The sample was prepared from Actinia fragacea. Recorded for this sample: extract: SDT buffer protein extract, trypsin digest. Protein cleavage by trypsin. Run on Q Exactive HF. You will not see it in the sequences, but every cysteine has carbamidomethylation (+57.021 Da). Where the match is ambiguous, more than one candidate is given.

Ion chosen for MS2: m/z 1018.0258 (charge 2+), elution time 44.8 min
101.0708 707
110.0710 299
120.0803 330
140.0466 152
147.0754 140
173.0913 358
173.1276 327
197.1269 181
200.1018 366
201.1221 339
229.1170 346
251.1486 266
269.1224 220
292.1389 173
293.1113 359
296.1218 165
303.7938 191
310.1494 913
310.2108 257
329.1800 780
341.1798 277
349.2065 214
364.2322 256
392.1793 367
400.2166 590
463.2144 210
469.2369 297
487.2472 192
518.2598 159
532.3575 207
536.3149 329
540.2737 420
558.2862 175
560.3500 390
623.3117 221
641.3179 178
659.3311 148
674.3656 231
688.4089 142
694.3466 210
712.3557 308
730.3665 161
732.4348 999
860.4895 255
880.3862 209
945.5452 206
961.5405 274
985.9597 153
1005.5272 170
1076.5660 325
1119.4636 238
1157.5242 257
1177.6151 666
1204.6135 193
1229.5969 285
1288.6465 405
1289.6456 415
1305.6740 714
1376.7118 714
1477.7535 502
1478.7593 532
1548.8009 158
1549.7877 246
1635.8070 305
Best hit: SLQASATAQTDTGAPVIIHPG (0.99)
Precursor error: -0.6 ppm; Share of listed intensity explained: 69%; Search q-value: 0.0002; Protein match: Phosphotriesterase-related protein-like (LOC116288814, A0A6P8H7Q8); Protein positions: 184-204; Peptide ends: one end was not made by the enzyme; Order not fixed by the main ion series: S1-L2, G13-A14, P15-V16, P20-G21
Ion assignments: 101.0708 (immonium Q); 110.0710 (immonium H); 173.0913 (y2); 173.1276 (a2); 197.1269 (internal PV); 200.1018 (internal QA); 201.1221 (b2); 251.1486 (internal IH); 292.1389 (y3-H2O); 310.1494 (y3); 310.2108 (internal PVI); 329.1800 (b3); 364.2322 (internal IIH); 400.2166 (b4); 469.2369 (b5-H2O); 487.2472 (b5); 536.3149 (y5); 540.2737 (b6-H2O); 558.2862 (b6); 560.3500 (internal PVIIH); 641.3179 (b7-H2O); 659.3311 (b7); 712.3557 (b8-H2O); 730.3665 (b8); 732.4348 (y7); 860.4895 (y9); 961.5405 (y10); 1076.5660 (y11); 1177.6151 (y12); 1288.6465 (y13-NH3); 1289.6456 (y13-NH3 M+1); 1305.6740 (y13); 1376.7118 (y14); 1477.7535 (y15); 1478.7593 (y15 M+1); 1548.8009 (y16)